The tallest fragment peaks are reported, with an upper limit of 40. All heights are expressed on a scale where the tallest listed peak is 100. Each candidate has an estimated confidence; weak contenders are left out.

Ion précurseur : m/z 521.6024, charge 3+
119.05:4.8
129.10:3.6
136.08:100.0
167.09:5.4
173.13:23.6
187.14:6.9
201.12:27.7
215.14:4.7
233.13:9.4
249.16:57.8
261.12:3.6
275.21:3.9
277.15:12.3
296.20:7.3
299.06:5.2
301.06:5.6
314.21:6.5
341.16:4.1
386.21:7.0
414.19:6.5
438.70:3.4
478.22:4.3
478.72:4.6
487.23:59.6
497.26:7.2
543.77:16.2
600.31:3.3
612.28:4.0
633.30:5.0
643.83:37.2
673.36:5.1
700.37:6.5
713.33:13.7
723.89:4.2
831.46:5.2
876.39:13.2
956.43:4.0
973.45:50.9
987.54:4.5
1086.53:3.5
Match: YLSLLPYTDRH[Carbamidomethyl]Q (0.75)
Observed mass: 1561.785 Da
Peak labels:
119.05:4.8 none
129.10:3.6 none
136.08:100.0 Imm-Y
167.09:5.4 none
173.13:23.6 LS-CO internal
187.14:6.9 none
201.12:27.7 LS internal
215.14:4.7 none
233.13:9.4 PY-CO internal
249.16:57.8 a2
261.12:3.6 PY internal
275.21:3.9 none
277.15:12.3 b2
296.20:7.3 LSL-H2O internal
299.06:5.2 none
301.06:5.6 none
314.21:6.5 LSL internal
341.16:4.1 y2
386.21:7.0 none
414.19:6.5 none
438.70:3.4 y6++
478.22:4.3 y7-H2O++
478.72:4.6 none
487.23:59.6 y7++
497.26:7.2 y3
543.77:16.2 y8++
600.31:3.3 y9++
612.28:4.0 y4
633.30:5.0 PYTDR internal
643.83:37.2 y10++
673.36:5.1 none
700.37:6.5 y11++
713.33:13.7 y5
723.89:4.2 none
831.46:5.2 none
876.39:13.2 y6
956.43:4.0 y7-NH3
973.45:50.9 y7
987.54:4.5 none
1086.53:3.5 y8

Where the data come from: Conditions of this sample: method: data-dependent acquisition. Digestion of the proteins employed trypsin. Fragmentation mode: HCD.